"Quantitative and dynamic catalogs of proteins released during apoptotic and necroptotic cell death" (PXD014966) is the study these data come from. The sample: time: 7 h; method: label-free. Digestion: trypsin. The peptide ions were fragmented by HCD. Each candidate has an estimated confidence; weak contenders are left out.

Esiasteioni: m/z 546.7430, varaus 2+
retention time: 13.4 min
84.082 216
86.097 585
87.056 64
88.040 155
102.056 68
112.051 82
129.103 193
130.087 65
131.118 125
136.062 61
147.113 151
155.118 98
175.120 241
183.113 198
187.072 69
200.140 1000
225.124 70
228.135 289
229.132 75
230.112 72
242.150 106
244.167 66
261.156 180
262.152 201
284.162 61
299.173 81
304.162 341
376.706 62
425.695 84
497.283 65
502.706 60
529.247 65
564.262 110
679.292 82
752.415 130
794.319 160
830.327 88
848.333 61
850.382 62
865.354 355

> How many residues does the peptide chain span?
Peptide length = 10 residues.

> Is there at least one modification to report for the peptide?
None.

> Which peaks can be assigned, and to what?
147.113: y(1) | 261.156: y(2) | 564.262: y(5) | 679.292: y(6) | 794.319: y(7) | 865.354: y(8) | 228.135: b(2) | 299.173: b(3) | 129.103: y(1)-H2O | 130.087: y(1)-NH3 | 848.333: y(8)-NH3 | 87.056: a(1) | 200.140: a(2) | 187.072: internal AD | 84.082: imm(K-NH3) | 86.097: imm(L/I) | 88.040: imm(D) | 102.056: imm(E)

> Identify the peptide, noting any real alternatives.
NLADDSSENK (99%)